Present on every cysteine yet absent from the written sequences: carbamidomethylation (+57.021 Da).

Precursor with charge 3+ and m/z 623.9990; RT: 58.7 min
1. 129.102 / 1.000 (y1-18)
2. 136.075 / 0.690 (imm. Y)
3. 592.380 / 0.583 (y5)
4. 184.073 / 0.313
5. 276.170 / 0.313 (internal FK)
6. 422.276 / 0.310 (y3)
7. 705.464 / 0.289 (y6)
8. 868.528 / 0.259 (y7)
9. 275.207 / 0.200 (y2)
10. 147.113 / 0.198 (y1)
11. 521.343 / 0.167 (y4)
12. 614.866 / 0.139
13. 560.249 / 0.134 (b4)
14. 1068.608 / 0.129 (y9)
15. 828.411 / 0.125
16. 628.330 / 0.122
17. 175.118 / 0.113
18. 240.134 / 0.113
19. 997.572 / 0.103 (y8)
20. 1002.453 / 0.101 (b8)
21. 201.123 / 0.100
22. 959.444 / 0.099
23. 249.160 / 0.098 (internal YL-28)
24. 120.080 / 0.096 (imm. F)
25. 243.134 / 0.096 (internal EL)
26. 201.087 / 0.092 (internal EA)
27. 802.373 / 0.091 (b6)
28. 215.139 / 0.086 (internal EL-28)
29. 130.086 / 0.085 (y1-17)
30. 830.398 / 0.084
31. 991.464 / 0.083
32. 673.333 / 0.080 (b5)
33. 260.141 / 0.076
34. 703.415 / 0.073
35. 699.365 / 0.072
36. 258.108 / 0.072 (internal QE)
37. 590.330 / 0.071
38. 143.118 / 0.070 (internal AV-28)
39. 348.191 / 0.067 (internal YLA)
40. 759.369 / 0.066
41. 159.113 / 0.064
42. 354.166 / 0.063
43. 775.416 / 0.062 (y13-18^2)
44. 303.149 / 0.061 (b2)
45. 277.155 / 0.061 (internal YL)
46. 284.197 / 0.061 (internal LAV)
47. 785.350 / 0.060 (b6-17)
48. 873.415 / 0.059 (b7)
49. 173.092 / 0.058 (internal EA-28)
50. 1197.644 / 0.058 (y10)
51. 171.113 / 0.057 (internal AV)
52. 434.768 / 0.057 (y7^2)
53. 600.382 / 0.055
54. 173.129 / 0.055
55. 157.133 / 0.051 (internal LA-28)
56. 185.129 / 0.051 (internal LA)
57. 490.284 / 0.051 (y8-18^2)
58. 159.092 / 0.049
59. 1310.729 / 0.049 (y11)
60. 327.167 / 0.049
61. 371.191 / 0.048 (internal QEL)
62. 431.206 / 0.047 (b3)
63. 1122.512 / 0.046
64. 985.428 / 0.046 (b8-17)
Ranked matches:
  [+43.0058]-MKQELEAEYLAVFKK, probability 99%
Modified residues: carbamylation on the N-terminus; Molecular formula: C85H136N20O25S; Calculated mass: 1868.9706 Da; Precursor error: +2.4 ppm; Matched intensity: 76%; Backbone bonds with an ion: 13 of 14; Protein match: Sorting nexin-5 (SNX5, Q9Y5X3); Position in protein: 124-138; Protein's organism: Homo sapiens; Neutral mass: 1868.975 Da; Stretches of unproven order: M1-K2

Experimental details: Sample species: Homo sapiens. Sample details: clinical group: histologically normal; time: fetal; material: testis; extract: basic reversed-phase peptide fractionation; method: basic reversed-phase fractionation, LTQ Orbitrap Elite; fraction: 11. Proteolysis was carried out with trypsin. The peptide ions were fragmented by HCD.